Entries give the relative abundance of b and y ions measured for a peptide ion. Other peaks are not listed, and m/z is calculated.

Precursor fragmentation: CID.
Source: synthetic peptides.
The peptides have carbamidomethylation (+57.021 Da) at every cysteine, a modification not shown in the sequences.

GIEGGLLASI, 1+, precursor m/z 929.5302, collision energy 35
516.339: 1 [y5+]
527.282: 14 [b6+]
573.361: 1 [y6+]
630.382: 5 [y7+]
640.366: 38 [b7+]
711.404: 100 [b8+]
759.425: 10 [y8+]
798.436: 86 [b9+]

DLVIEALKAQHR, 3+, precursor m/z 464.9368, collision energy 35
229.118: 19 [b2+]
320.188: 2 [y5++]
328.187: 9 [b3+]
376.730: 1 [y6++]
412.248: 7 [y7++]
441.271: 2 [b4+]
477.287: 20 [b9++]
511.274: 2 [y4+]
533.312: 100 [y9++]
582.846: 45 [y10++]

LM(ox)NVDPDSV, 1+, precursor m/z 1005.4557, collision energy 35
375.170: 8 [b3+]
417.198: 23 [y4+]
474.238: 24 [b4+]
532.225: 23 [y5+]
589.265: 100 [b5+]
631.293: 4 [y6+]
686.318: 2 [b6+]
745.336: 17 [y7+]
801.345: 27 [b7+]
888.377: 45 [b8+]
892.372: 2 [y8+]

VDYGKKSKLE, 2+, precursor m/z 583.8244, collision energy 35
261.145: 3 [y2+]
378.166: 2 [b3+]
389.239: 2 [y3+]
389.708: 1 [b7++]
395.245: 3 [y7++]
435.187: 3 [b4+]
453.756: 9 [b8++]
476.271: 3 [y4+]
476.777: 100 [y8++]
510.298: 28 [b9++]
534.290: 19 [y9++]
563.282: 5 [b5+]
604.366: 6 [y5+]
691.377: 3 [b6+]
732.461: 9 [y6+]
778.409: 2 [b7+]
789.483: 6 [y7+]
906.504: 6 [b8+]
952.546: 4 [y8+]
1019.588: 2 [b9+]

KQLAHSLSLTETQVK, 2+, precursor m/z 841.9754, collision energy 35
246.181: 1 [y2+]
257.161: 1 [b2+]
370.245: 5 [b3+]
374.240: 3 [y3+]
409.735: 1 [y7++]
433.248: 2 [b8++]
441.282: 10 [b4+]
453.251: 1 [y8++]
475.287: 17 [y4+]
489.790: 4 [b9++]
540.314: 2 [b10++]
553.309: 2 [y10++]
578.341: 22 [b5+]
604.330: 14 [y5+]
621.838: 10 [y11++]
655.359: 11 [b12++]
657.357: 4 [y12++]
665.373: 12 [b6+]
705.378: 26 [y6+]
713.899: 16 [y13++]
719.388: 62 [b13++]
768.923: 100 [b14++]
778.457: 73 [b7+]
818.462: 10 [y7+]
865.489: 8 [b8+]
905.494: 33 [y8+]
978.573: 11 [b9+]
1018.578: 23 [y9+]
1079.621: 10 [b10+]
1105.610: 51 [y10+]
1208.663: 18 [b11+]
1242.669: 43 [y11+]
1309.711: 5 [b12+]
1313.706: 20 [y12+]
1426.790: 17 [y13+]
1437.770: 10 [b13+]
1536.838: 7 [b14+]
1554.849: 1 [y14+]

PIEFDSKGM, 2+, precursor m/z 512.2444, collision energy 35
207.080: 5 [y2+]
211.144: 30 [b2+]
269.121: 1 [y5++]
335.175: 3 [y3+]
340.187: 23 [b3+]
407.176: 1 [y7++]
409.208: 3 [b7++]
422.207: 31 [y4+]
437.719: 8 [b8++]
463.718: 3 [y8++]
487.255: 7 [b4+]
537.234: 12 [y5+]
602.282: 26 [b5+]
684.302: 39 [y6+]
689.314: 5 [b6+]
813.345: 100 [y7+]
817.409: 11 [b7+]
874.430: 4 [b8+]
926.429: 10 [y8+]

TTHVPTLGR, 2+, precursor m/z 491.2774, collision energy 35
175.119: 4 [y1+]
203.103: 3 [b2+]
321.700: 5 [y6++]
340.162: 21 [b3+]
390.230: 46 [y7++]
404.222: 7 [b8++]
439.230: 37 [b4+]
440.754: 9 [y8++]
446.272: 2 [y4+]
543.325: 100 [y5+]
642.393: 19 [y6+]
779.452: 11 [y7+]
807.436: 2 [b8+]